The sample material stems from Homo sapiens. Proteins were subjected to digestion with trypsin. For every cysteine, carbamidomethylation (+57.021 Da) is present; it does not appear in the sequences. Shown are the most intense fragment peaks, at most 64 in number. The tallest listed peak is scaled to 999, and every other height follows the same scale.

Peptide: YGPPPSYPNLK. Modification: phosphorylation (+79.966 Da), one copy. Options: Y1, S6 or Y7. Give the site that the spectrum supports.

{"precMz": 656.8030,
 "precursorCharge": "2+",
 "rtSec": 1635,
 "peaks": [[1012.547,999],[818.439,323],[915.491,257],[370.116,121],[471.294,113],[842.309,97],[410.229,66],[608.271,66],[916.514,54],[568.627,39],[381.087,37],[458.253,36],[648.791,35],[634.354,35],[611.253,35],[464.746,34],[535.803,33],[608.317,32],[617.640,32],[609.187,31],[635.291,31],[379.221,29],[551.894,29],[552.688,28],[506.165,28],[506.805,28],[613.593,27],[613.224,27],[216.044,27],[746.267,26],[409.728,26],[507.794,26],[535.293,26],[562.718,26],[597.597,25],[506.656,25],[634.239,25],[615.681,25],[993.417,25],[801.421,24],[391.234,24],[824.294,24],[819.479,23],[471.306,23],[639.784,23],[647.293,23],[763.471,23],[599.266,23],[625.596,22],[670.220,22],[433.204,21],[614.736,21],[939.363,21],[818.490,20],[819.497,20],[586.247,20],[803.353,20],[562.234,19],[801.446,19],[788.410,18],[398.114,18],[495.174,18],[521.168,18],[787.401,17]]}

Y1 carries the modification: Y[Phospho]GPPPSYPNLK. Y1 accounts for y7 at 818.439, y8 at 915.491 and y9 at 1012.547, which S6 cannot do. Looking at y7 at 818.439, y8 at 915.491 and y9 at 1012.547, the match is with Y1, not with Y7.

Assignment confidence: 0.99
Assignments: 216.044 = a1 | 370.116 = a3 | 398.114 = b3 | 409.728 = y7^2 | 458.253 = y8^2 | 471.294 = y4 | 535.293 = y10^2 | 634.354 = y5 | 801.421 = y7-NH3 | 818.439 = y7 | 824.294 = b7-H2O | 842.309 = b7 | 915.491 = y8 | 939.363 = b8 | 1012.547 = y9